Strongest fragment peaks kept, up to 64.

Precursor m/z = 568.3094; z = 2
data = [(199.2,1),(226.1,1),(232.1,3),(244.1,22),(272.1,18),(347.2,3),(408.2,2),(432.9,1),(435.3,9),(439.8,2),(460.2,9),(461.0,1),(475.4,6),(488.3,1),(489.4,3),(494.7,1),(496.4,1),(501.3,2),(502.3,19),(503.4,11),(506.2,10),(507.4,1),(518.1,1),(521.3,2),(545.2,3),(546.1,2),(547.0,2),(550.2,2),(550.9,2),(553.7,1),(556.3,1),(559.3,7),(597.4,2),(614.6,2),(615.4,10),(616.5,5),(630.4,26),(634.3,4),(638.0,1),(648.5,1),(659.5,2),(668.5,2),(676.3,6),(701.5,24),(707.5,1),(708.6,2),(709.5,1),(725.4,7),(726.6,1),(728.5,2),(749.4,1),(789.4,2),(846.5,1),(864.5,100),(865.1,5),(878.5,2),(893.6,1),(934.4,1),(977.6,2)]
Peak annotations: y2 +GR 232.1 | y3 +D 347.2 | y4 +I 460.2 | y6 +GI 630.4 | y7 +A 701.5 | y8 +Y 864.5 | y9^2 +L 489.4 | b2 +[Carbamidomethyl]-TL 272.1 | b3 +Y 435.3 | b4 +A 506.2 | b6 +GI 676.3 | b7 +I 789.4 | b5-18 545.2 | a2 244.1 | prec-18^2 559.3 | b4+i 507.4
Interpretation: [Carbamidomethyl]-TLYAGIIDGR, medium
Observed mass: 1134.604 Da

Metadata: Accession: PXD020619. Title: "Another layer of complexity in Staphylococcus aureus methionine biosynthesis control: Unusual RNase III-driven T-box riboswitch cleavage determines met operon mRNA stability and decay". Source organism: Staphylococcus aureus subsp. aureus str. Newman. The protease here was trypsin. The method of fragmentation was CID. Expect fragment mass errors of up to 0.5 m/z.